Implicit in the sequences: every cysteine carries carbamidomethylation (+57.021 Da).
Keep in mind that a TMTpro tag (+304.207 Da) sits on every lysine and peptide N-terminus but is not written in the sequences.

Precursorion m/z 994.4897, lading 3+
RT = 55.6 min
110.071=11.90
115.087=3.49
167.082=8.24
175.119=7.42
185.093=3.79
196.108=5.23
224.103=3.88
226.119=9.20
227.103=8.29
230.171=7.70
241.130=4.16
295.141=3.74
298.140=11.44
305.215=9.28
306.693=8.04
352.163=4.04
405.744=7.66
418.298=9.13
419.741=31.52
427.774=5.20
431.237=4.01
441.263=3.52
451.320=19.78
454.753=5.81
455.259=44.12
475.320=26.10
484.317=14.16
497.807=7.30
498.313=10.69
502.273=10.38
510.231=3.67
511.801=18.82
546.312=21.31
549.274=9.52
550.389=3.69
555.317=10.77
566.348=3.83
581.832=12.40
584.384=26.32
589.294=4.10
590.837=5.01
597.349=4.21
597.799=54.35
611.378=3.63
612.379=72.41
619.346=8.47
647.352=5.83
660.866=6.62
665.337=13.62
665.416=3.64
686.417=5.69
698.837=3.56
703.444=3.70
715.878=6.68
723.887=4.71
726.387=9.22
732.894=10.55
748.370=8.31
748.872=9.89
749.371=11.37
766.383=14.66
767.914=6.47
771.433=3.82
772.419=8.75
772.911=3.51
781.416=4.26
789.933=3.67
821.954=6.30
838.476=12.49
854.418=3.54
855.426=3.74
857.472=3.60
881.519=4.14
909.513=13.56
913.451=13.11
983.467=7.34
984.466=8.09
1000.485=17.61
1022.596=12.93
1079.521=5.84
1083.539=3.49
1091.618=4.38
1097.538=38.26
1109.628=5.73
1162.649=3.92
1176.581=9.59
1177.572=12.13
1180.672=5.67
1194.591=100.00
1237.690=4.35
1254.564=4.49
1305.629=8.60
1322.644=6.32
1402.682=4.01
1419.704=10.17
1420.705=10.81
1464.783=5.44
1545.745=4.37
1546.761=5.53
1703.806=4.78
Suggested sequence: LGHPEALSAGTGS(+79.97)PQPPSFTYAQQR
Match confidence: 65%
Next best: LGHPEALSAGT(+79.97)GSPQPPSFTYAQQR (confidence 30%)
Protein: Zyxin (ZYX, Q15942)
Position in protein: 296-320
Protein's organism: Homo sapiens
Assignments under the best match: 110.071 is immonium H, 167.082 is PS-H2O internal, 175.119 is y1, 185.093 is PS internal, 226.119 is PQ internal, 227.103 is PE internal, 298.140 is PEA internal, 305.215 is intact tag, 306.693 is b3²⁺, 418.298 is b1, 419.741 is b5²⁺, 431.237 is y3, 455.259 is b6²⁺, 475.320 is b2, 502.273 is y4, 511.801 is b7²⁺, 546.312 is b8-H2O²⁺, 549.274 is y9²⁺, 555.317 is b8²⁺, 581.832 is b9-H2O²⁺, 584.384 is a3, 590.837 is b9²⁺, 597.799 is y10²⁺, 612.379 is b3, 619.346 is b10²⁺, 660.866 is b11-H2O²⁺, 665.337 is y5, 732.894 is b13-H3PO4²⁺, 748.370 is y6-H2O, 766.383 is y6, 781.416 is b14-H3PO4²⁺, 838.476 is b5, 881.519 is a6, 909.513 is b6, 913.451 is y7, 983.467 is y8-NH3, 984.466 is y8-NH3 iso1, 1000.485 is y8, 1022.596 is b7, 1079.521 is y9-H2O, 1091.618 is b8-H2O, 1097.538 is y9, 1109.628 is b8, 1162.649 is b9-H2O, 1176.581 is y10-H2O, 1177.572 is y10-NH3, 1180.672 is b9, 1194.591 is y10, 1237.690 is b10, 1305.629 is y11-NH3, 1322.644 is y11, 1402.682 is y12-NH3, 1419.704 is y12, 1420.705 is y12 iso1, 1464.783 is b13-H3PO4, 1545.745 is y14-H3PO4, 1546.761 is y14-H3PO4 iso1, 1703.806 is y16-H3PO4

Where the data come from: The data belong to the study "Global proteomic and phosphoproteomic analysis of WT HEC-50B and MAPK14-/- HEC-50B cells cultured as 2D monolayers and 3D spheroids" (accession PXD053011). Organism(s): Homo sapiens. The proteins were cleaved with trypsin. Fragmentation was carried out by HCD, with Orbitrap Exploris 480 as the instrument.